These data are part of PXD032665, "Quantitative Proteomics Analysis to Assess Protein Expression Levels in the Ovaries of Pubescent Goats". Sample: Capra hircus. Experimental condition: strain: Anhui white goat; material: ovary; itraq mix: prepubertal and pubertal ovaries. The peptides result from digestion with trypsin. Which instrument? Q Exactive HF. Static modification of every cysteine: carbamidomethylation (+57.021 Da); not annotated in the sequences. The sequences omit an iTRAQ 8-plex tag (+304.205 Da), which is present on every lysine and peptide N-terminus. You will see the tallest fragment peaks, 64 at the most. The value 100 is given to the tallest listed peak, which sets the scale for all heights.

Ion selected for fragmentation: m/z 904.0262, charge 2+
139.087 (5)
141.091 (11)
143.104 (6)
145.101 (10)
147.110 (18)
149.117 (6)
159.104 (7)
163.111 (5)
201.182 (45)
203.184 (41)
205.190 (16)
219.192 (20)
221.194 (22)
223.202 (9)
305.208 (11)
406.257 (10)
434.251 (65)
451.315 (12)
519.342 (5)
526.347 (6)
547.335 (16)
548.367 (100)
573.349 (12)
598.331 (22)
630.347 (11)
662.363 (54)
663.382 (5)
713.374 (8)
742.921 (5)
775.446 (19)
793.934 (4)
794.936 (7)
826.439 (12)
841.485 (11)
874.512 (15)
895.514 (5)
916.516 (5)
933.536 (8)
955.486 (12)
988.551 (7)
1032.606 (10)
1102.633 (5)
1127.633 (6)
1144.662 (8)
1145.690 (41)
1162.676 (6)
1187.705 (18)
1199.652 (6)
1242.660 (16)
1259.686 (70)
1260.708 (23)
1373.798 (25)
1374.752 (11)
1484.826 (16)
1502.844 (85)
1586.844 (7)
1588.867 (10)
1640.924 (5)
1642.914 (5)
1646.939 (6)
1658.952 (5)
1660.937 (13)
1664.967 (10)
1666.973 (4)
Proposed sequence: EIDLVNRDPK (confidence 99%)
Calculated mass: 1806.0461 Da | Precursor error: -4.5 ppm | Backbone bonds with an ion: 9 of 9 | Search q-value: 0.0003 | Precursor neutral mass: 1806.038 Da | Order not shown by the fragments: none
Fragment matches: 451.315 y1 | 548.367 y2 | 933.536 y5 | 1032.606 y6 | 1145.690 y7 | 573.349 y7++ | 1260.708 y8 | 1373.798 y9 | 434.251 b1 | 547.335 b2 | 662.363 b3 | 775.446 b4 | 874.512 b5 | 988.551 b6 | 1144.662 b7 | 1259.686 b8 | 630.347 b8++ | 916.516 y5-NH3 | 1127.633 b7-NH3 | 1242.660 b8-NH3 | 406.257 a1 | 519.342 a2 | 895.514 precursor-NH3++